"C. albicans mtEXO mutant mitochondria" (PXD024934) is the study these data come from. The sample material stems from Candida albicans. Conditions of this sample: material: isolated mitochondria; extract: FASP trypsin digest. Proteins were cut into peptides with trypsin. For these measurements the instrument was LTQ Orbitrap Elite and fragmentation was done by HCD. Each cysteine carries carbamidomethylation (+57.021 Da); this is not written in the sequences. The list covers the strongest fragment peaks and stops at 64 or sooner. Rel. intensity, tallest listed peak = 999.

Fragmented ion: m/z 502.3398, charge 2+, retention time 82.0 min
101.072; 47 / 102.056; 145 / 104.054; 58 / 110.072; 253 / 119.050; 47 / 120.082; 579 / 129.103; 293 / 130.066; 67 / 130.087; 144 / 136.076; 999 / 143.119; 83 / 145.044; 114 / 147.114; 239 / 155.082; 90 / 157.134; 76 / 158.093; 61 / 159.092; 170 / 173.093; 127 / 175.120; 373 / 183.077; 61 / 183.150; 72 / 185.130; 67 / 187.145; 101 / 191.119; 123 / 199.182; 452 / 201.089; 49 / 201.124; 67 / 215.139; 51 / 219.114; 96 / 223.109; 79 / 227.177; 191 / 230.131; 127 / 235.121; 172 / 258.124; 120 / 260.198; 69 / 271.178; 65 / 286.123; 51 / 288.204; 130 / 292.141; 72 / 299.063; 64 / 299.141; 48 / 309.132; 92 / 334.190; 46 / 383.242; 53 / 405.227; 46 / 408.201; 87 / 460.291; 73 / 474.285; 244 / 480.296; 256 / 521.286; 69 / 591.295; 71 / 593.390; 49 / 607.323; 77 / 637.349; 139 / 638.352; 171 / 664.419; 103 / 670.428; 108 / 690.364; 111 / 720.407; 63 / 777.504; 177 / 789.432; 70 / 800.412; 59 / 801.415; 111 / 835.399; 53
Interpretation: LILALPHVK, very strong
PTMs: none; Formula: C49H86N12O10; Theoretical neutral mass: 1002.6590 Da; Matched intensity: 26%; Cleavages seen: 5 of 8
Fragment matches:
110.072  imm. H
129.103  y1-H2O
130.087  y1-NH3
147.114  y1
199.182  a2
227.177  b2
334.190  internal-PHV
383.242  y3
480.296  y4
664.419  y6
777.504  y7